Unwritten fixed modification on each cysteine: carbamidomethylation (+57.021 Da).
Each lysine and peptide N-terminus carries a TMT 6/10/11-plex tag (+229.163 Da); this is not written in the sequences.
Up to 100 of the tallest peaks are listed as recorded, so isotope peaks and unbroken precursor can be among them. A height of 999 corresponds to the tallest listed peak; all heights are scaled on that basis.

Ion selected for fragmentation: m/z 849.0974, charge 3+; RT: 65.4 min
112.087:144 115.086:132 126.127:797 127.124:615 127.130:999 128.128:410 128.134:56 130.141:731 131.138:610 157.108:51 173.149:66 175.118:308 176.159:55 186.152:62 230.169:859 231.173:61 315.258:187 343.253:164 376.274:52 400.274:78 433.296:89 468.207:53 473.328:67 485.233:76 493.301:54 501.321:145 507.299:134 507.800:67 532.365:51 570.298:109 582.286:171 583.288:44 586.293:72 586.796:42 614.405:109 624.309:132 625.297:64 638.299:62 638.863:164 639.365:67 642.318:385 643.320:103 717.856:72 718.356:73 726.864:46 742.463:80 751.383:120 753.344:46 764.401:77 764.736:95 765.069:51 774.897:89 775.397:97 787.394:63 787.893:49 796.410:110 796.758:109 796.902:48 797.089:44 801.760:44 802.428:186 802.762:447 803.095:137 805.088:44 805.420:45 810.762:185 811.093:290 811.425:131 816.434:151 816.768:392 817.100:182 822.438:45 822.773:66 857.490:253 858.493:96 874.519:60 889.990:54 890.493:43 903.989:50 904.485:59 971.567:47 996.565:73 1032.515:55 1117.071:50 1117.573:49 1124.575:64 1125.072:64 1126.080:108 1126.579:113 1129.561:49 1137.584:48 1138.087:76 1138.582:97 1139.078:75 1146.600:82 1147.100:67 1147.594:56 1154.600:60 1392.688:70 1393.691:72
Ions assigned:
- tag reporter, 127.130
- tag ion, 230.169
- tag reporter, 126.127
- tag reporter, 130.141
- tag reporter, 127.124
- tag reporter, 131.138
- tag reporter, 128.128
- prec-H3PO4³⁺ M+1, 816.768
- y6, 642.318
- y1, 175.118
- b6, 857.490
- a1, 315.258
- prec-H3PO4³⁺ M+2, 817.100
- b10-H3PO4²⁺, 638.863
- b1, 343.253
- prec-H3PO4³⁺, 816.434
- b3, 501.321
- imm. R-NH3, 112.087
- b7²⁺, 507.299
- y6-H2O, 624.309
- b4, 614.405
- y6 M+1, 643.320
- b6 M+1, 858.493
- b5, 742.463
- b2, 400.274
- b7-NH3, 996.565
- y13-H3PO4²⁺ M+1, 718.356
- y13-H3PO4²⁺, 717.856
- y10²⁺, 586.293
- b7²⁺ M+1, 507.800
- b10-H3PO4²⁺ M+1, 639.365
- a3, 473.328
- y6-NH3, 625.297
- tag ion M+1, 231.173
- tag reporter, 128.134
- internal-PPGSE, 468.207
- y1-H2O, 157.108
- y7-H2O, 753.344
- y10²⁺ M+1, 586.796
Putative IDs:
1) IGTLQDRPPS(ph)PFREPPGSER 0.99
Modified residues: phosphorylation on S10
Chemical formula: C105[13C]4H175N31[15N]O36P
Calculated mass: 2544.2689 Da
Measured neutral mass: 2544.270 Da
Order not fixed by the main ion series: P8-S10, P11-E14, P15-E19

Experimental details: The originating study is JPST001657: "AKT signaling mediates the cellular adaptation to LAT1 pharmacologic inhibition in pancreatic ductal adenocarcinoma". Organism of origin: Homo sapiens. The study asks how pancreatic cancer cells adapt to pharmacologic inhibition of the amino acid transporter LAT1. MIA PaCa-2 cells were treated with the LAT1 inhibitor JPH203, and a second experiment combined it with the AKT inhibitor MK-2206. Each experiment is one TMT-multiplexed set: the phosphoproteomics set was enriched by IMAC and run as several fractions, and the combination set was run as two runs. The digesting enzyme was trypsin. The experiment used Q Exactive as its mass spectrometer.